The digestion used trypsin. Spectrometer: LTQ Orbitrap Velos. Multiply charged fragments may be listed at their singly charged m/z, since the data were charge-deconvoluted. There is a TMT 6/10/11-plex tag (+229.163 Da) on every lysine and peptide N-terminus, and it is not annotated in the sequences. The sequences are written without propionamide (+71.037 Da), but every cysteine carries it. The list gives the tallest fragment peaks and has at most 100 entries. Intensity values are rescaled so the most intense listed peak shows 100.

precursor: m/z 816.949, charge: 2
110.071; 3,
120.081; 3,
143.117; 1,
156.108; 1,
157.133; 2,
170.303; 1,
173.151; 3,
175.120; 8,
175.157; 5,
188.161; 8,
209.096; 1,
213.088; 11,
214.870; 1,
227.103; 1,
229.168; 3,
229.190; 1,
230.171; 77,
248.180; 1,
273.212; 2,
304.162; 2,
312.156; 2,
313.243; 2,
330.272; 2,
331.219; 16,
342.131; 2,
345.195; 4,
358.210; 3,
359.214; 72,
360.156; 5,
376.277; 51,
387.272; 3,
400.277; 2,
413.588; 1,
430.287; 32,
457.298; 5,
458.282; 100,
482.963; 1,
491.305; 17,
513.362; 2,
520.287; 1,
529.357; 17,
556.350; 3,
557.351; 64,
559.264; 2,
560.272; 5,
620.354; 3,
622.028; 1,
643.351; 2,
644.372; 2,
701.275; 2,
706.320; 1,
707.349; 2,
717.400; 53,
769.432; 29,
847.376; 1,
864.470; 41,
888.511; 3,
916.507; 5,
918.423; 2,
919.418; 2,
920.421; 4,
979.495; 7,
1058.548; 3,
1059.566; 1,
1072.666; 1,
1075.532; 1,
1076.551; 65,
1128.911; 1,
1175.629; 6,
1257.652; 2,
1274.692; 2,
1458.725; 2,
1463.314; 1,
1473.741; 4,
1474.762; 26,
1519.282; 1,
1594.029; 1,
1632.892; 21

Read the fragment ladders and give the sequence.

The neutral mass is 1631.883 Da for the 2+ precursor at m/z 816.949.

y ions in order from the C-terminus, measured from water plus a proton (19.018):
y1 376.277: +357.259 = K(+229.16)
y2 491.305: +115.028 = D
y4 717.400: +226.095 = possibly E + P
y5 864.470: +147.070 = F
y6 979.495: +115.025 = D
y7 1076.551: +97.056 = P
y8 1175.629: +99.078 = V
y9 1274.692: +99.063 = V
Intact peptide (MH+) less the final y ion: 358.20 = E with the terminal +229.16

Reading from the N-terminal end, the b series starts at a proton (1.007):
b1 359.214: +358.207 = E with the terminal +229.16
b2 458.282: +99.068 = V
b3 557.351: +99.069 = V
b5 769.432: +212.081 = possibly D + P
b6 916.507: +147.075 = F

The steps fix EVVPDF[226.095]DK, where a mass stands for residues that they leave open.

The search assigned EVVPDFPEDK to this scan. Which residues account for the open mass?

226.095 = PE (calculated 226.095)
The whole peptide comes to 1631.881 Da, against 1631.883 measured.

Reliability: confident
Ion assignments:
120.081	imm F
213.088	int(PD)
227.103	int(PE)
230.171	cleaved tag
312.156	int(VPD)
331.219	a1
342.131	int(PED)
359.214	b1
360.156	int(PDF)
376.277	y1
430.287	a2
458.282	b2
491.305	y2
529.357	a3
557.351	b3
701.275	int(PDFPED)
717.400	y4
769.432	b5
864.470	y5
888.511	a6
916.507	b6
979.495	y6
1058.548	y7-H2O
1076.551	y7
1175.629	y8
1257.652	y9-NH3
1274.692	y9
1632.892	prec